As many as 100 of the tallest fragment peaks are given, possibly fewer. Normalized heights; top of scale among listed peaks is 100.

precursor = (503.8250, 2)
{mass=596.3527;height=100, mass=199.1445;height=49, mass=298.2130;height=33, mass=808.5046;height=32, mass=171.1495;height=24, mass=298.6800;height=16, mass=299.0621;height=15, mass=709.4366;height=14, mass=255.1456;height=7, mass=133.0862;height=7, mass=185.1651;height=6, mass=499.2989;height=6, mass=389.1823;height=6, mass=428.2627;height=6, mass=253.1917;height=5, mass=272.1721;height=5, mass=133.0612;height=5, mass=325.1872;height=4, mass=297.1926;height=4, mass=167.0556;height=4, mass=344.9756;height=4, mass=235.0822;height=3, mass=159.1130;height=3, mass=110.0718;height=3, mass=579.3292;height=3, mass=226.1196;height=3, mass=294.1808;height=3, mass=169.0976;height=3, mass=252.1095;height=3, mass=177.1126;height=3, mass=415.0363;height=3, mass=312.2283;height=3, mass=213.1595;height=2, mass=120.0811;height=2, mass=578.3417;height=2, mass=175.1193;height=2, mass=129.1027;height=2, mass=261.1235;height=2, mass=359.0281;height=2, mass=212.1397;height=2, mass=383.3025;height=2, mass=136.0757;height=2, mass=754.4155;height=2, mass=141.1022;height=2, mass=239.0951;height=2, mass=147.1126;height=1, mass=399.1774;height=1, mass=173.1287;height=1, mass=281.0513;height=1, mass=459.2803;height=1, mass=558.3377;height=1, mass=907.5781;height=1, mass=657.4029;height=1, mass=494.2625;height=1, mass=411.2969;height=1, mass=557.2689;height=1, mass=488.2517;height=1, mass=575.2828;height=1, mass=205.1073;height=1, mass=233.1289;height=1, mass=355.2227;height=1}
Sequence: VVVIPAGVPR (0.99)
Modifications: none
Theoretical neutral mass: 1005.6335 Da
Error: +1.9 ppm
Explained intensity: 76%
Bond coverage: 8 of 9
Order not fixed by the main ion series: G7-V8
Assignments: 141.1022 (internal PA-CO), 169.0976 (internal PA), 171.1495 (a2), 175.1193 (y1), 185.1651 (internal VI-CO), 199.1445 (b2), 213.1595 (internal VI), 226.1196 (internal PAG), 255.1456 (y2-NH3), 272.1721 (y2), 298.2130 (b3), 298.6800 (y6++), 312.2283 (internal VVI), 325.1872 (internal PAGV), 355.2227 (y7++), 383.3025 (a4), 411.2969 (b4), 428.2627 (y4), 499.2989 (y5), 579.3292 (y6-NH3), 596.3527 (y6), 709.4366 (y7), 808.5046 (y8), 907.5781 (y9)

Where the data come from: The sample originates from Homo sapiens. How were the ions fragmented? By HCD.